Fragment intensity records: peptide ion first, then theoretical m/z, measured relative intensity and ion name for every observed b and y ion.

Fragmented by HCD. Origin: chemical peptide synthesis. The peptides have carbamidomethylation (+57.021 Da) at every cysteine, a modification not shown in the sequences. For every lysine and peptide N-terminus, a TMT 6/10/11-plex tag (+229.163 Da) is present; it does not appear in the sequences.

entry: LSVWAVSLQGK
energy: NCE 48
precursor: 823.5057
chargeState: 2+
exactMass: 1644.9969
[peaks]
{343.25, 570} [b(1)]
{376.28, 110} [y(1)]
{430.29, 1000} [b(2)]
{433.30, 270} [y(2)]
{529.35, 510} [b(3)]
{561.36, 140} [y(3)]
{674.44, 60} [y(4)]
{715.43, 310} [b(4)]
{761.47, 80} [y(5)]
{786.47, 240} [b(5)]
{860.54, 40} [y(6)]
{885.54, 60} [b(6)]
{931.58, 30} [y(7)]
{972.57, 20} [b(7)]
{1117.66, 20} [y(8)]

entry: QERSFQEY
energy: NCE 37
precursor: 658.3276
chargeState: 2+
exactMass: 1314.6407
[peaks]
{182.08, 704} [y(1)]
{311.12, 56} [y(2)]
{358.23, 481} [b(1)]
{365.71, 259} [b(4)^2+]
{439.18, 37} [y(3)]
{439.24, 167} [b(5)^2+]
{487.27, 519} [b(2)]
{503.27, 889} [b(6)^2+]
{567.79, 1000} [b(7)^2+]
{643.37, 93} [b(3)]
{730.40, 56} [b(4)]
{829.38, 370} [y(6)]
{877.47, 241} [b(5)]
{958.43, 296} [y(7)]
{1005.53, 148} [b(6)]
{1134.57, 56} [b(7)]

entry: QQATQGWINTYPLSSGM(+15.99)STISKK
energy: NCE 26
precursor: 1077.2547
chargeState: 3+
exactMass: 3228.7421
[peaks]
{376.28, 400} [y(1)]
{557.32, 200} [b(3)]
{706.91, 200} [y(9)^2+]
{750.43, 200} [y(10)^2+]
{786.43, 400} [b(5)]
{820.57, 400} [y(3)]
{843.45, 400} [b(6)]
{855.50, 1000} [y(12)^2+]
{1029.53, 400} [b(7)]
{1044.57, 400} [y(15)^2+]
{1142.62, 400} [b(8)]
{1520.77, 200} [b(11)]
{1709.99, 200} [y(12)]

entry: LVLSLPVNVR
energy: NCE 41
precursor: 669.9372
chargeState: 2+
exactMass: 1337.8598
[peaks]
{175.12, 590} [y(1)]
{274.19, 120} [y(2)]
{343.25, 1000} [b(1)]
{388.23, 70} [y(3)]
{442.32, 660} [b(2)]
{487.30, 20} [y(4)]
{555.41, 370} [b(3)]
{584.35, 360} [y(5)]
{642.44, 740} [b(4)]
{697.44, 120} [y(6)]
{755.52, 560} [b(5)]
{784.47, 320} [y(7)]
{852.58, 30} [b(6)]
{897.55, 390} [y(8)]
{951.64, 60} [b(7)]
{996.62, 470} [y(9)]
{1065.69, 40} [b(8)]

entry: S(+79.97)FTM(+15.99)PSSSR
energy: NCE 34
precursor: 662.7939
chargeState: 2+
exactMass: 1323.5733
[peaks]
{175.12, 590} [y(1)]
{262.15, 190} [y(2)]
{349.18, 150} [y(3)]
{397.17, 590} [b(1)]
{436.22, 50} [y(4)]
{533.27, 1000} [y(5)]
{544.24, 30} [b(2)]
{645.28, 180} [b(3)]
{680.30, 100} [y(6)]
{781.35, 70} [y(7)]
{792.32, 130} [b(4)]
{928.42, 110} [y(8)]

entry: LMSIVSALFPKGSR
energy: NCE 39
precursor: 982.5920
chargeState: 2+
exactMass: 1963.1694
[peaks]
{175.12, 230} [y(1)]
{262.15, 20} [y(2)]
{319.17, 50} [y(3)]
{343.25, 1000} [b(1)]
{474.29, 490} [b(2)]
{561.33, 720} [b(3)]
{674.41, 440} [b(4)]
{676.43, 30} [y(4)]
{702.43, 30} [y(11)^2+]
{773.48, 620} [y(5)]
{811.47, 40} [y(13)^2+]
{823.51, 30} [b(11)^2+]
{860.51, 200} [b(6)]
{895.54, 60} [b(13)^2+]
{920.55, 150} [y(6)]
{931.55, 150} [b(7)]
{1033.64, 110} [y(7)]
{1044.63, 150} [b(8)]
{1104.67, 100} [y(8)]
{1191.70, 380} [b(9)]
{1290.77, 300} [y(10)]
{1403.86, 80} [y(11)]
{1490.89, 160} [y(12)]
{1621.93, 140} [y(13)]

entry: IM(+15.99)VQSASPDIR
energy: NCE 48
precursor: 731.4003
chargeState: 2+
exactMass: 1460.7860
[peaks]
{175.12, 460} [y(1)]
{288.20, 1000} [y(2)]
{343.25, 210} [b(1)]
{490.29, 50} [b(2)]
{500.28, 40} [y(4)]
{587.31, 10} [y(5)]
{589.36, 10} [b(3)]
{658.35, 20} [y(6)]
{745.38, 10} [y(7)]
{972.51, 10} [y(9)]

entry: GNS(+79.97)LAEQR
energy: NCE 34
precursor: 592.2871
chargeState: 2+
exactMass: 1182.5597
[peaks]
{175.12, 530} [y(1)]
{287.19, 110} [b(1)]
{303.18, 1000} [y(2)]
{401.23, 130} [b(2)]
{432.22, 120} [y(3)]
{503.26, 110} [y(4)]
{616.34, 280} [y(5)]
{752.35, 90} [b(5)]
{881.40, 120} [b(6)]

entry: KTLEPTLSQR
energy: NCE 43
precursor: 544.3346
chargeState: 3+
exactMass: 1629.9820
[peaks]
{175.12, 910} [y(1)]
{294.22, 220} [b(1)^2+]
{303.18, 110} [y(2)]
{344.74, 540} [b(2)^2+]
{351.20, 40} [y(6)^2+]
{390.21, 190} [y(3)]
{401.28, 450} [b(3)^2+]
{465.80, 1000} [b(4)^2+]
{503.29, 110} [y(4)]
{514.33, 240} [b(5)^2+]
{564.86, 440} [b(6)^2+]
{587.43, 80} [b(1)]
{604.34, 170} [y(5)]
{621.40, 70} [b(7)^2+]
{664.91, 30} [b(8)^2+]
{688.48, 70} [b(2)]
{701.39, 790} [y(6)]
{728.94, 130} [b(9)^2+]
{801.56, 50} [b(3)]
{830.44, 110} [y(7)]
{930.60, 110} [b(4)]
{943.52, 70} [y(8)]
{1044.57, 120} [y(9)]

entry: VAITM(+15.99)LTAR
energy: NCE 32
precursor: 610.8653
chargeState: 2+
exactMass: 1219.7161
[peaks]
{175.12, 1000} [y(1)]
{246.16, 80} [y(2)]
{329.24, 810} [b(1)]
{347.20, 80} [y(3)]
{400.28, 470} [b(2)]
{513.36, 350} [b(3)]
{614.41, 370} [b(4)]
{761.44, 190} [b(5)]
{821.45, 130} [y(7)]
{874.53, 200} [b(6)]
{892.49, 350} [y(8)]
{975.57, 90} [b(7)]
{1046.61, 80} [b(8)]

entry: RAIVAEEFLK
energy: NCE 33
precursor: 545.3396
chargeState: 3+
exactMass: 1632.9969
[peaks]
{193.64, 20} [b(1)^2+]
{229.16, 40} [b(2)^2+]
{245.18, 50} [y(2)^2+]
{285.70, 50} [b(3)^2+]
{318.72, 40} [y(3)^2+]
{335.23, 100} [b(4)^2+]
{370.75, 180} [b(5)^2+]
{376.28, 800} [y(1)]
{386.27, 10} [b(1)]
{435.27, 510} [b(6)^2+]
{489.36, 700} [y(2)]
{499.80, 1000} [b(7)^2+]
{570.39, 30} [b(3)]
{573.33, 450} [b(8)^2+]
{629.87, 120} [b(9)^2+]
{636.43, 380} [y(3)]
{669.46, 40} [b(4)]
{765.47, 140} [y(4)]
{869.54, 60} [b(6)]
{894.51, 50} [y(5)]
{965.55, 40} [y(6)]
{998.58, 110} [b(7)]
{1145.65, 40} [b(8)]

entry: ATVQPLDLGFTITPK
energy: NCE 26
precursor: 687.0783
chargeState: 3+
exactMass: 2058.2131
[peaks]
{237.17, 30} [y(2)^2+]
{287.69, 50} [y(3)^2+]
{376.28, 170} [y(1)]
{468.29, 20} [y(6)^2+]
{473.33, 1000} [y(2)]
{501.32, 70} [b(3)]
{574.38, 720} [y(3)]
{629.38, 640} [b(4)]
{788.51, 260} [y(5)]
{839.52, 110} [b(6)]
{935.58, 90} [y(6)]
{954.55, 310} [b(7)]
{992.60, 100} [y(7)]
{1067.63, 130} [b(8)]
{1124.65, 200} [b(9)]
{1220.71, 20} [y(9)]
{1271.72, 70} [b(10)]
{1372.77, 30} [b(11)]

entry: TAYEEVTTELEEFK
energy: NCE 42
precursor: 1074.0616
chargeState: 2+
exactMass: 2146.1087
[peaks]
{331.22, 990} [b(1)]
{376.28, 710} [y(1)]
{402.26, 1000} [b(2)]
{523.34, 550} [y(2)]
{565.32, 480} [b(3)]
{652.39, 250} [y(3)]
{694.36, 600} [b(4)]
{781.43, 130} [y(4)]
{823.40, 740} [b(5)]
{894.51, 180} [y(5)]
{922.47, 210} [b(6)]
{1023.52, 110} [b(7)]
{1124.60, 80} [y(7)]
{1225.65, 70} [y(8)]
{1253.61, 50} [b(9)]
{1324.72, 20} [y(9)]
{1366.69, 10} [b(10)]
{1495.74, 10} [b(11)]